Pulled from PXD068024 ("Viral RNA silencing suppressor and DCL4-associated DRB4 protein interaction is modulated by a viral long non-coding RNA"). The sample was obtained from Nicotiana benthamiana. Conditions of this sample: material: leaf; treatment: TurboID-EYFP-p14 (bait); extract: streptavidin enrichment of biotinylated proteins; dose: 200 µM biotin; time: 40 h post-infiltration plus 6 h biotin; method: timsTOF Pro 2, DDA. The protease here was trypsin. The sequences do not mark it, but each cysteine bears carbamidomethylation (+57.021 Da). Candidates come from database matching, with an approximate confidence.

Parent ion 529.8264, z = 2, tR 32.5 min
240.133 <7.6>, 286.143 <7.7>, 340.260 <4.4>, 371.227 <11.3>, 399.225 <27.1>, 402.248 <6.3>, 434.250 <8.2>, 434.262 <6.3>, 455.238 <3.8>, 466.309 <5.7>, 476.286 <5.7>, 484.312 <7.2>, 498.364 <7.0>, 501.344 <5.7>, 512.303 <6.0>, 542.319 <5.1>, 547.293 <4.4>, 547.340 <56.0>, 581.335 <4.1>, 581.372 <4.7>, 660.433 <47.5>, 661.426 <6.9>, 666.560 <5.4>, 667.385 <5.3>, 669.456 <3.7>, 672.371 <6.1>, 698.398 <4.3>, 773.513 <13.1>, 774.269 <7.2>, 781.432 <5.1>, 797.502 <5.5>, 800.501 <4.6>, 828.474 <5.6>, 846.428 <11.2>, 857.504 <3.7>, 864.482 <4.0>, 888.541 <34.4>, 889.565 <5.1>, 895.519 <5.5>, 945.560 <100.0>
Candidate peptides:
- IGDLLISVTK (0.99)
Formula: C48H87N11O15; Theoretical neutral mass: 1057.6383 Da; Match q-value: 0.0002; Measured neutral mass: 1057.638 Da
Peaks accounted for: [(434.262, "y4"), (547.340, "y5"), (660.433, "y6"), (773.513, "y7"), (888.541, "y8"), (945.560, "y9"), (286.143, "b3"), (399.225, "b4"), (512.303, "b5"), (371.227, "a4"), (484.312, "a5"), (340.260, "internal LLI")]